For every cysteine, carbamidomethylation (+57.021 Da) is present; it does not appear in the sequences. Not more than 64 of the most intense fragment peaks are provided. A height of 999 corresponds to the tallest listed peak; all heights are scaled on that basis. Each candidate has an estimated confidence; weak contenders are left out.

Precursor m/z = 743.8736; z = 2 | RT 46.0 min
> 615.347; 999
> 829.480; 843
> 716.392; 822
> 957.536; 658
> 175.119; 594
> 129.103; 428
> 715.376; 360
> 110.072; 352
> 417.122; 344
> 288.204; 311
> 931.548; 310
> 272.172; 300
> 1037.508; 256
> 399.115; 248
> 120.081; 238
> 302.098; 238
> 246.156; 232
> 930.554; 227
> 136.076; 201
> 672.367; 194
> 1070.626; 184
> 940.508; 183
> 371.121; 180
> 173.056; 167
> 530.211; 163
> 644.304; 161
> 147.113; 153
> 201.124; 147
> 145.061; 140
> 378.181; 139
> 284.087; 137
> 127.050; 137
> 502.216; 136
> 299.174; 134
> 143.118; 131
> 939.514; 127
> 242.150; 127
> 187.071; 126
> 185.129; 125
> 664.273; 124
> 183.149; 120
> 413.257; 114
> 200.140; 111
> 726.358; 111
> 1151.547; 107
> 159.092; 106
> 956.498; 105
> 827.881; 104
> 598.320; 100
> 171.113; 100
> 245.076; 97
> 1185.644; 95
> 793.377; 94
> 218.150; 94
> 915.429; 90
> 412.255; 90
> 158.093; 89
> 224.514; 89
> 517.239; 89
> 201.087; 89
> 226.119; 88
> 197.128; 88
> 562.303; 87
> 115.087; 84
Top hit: N[Deamidated]GEDLQLTPTELR, confident, 99%
Mods: deamidation on N1
Chemical formula: C62H103N17O25
Theoretical neutral mass: 1485.7311 Da
Precursor mass error: +1.0 ppm
Share of listed intensity explained: 51%
Organism: Streptomyces peucetius
Peak identities: y1 (175.12) | y2 (288.20) | y5 (615.35) | y6 (716.39) | y7 (829.48) | y8 (957.54) | y9 (1070.63) | y10 (1185.64) | b2 (173.06) | b3 (302.10) | b4 (417.12) | b5 (530.21) | y1-NH3 (158.09) | y5-NH3 (598.32) | y8-NH3 (940.51) | b3-H2O (284.09) | b4-H2O (399.12) | a2 (145.06) | a5 (502.22) | int(GE) (187.07) | int(LQ) (242.15) | int(ED) (245.08)

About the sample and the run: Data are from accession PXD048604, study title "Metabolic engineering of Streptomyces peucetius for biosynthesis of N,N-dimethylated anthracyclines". Source species: Streptomyces peucetius subsp. caesius. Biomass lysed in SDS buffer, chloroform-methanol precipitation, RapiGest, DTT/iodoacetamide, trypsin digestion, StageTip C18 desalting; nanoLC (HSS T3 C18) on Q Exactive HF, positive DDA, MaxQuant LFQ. enzyme=trypsin. The instrument in this experiment was Q Exactive HF; ions were fragmented by HCD.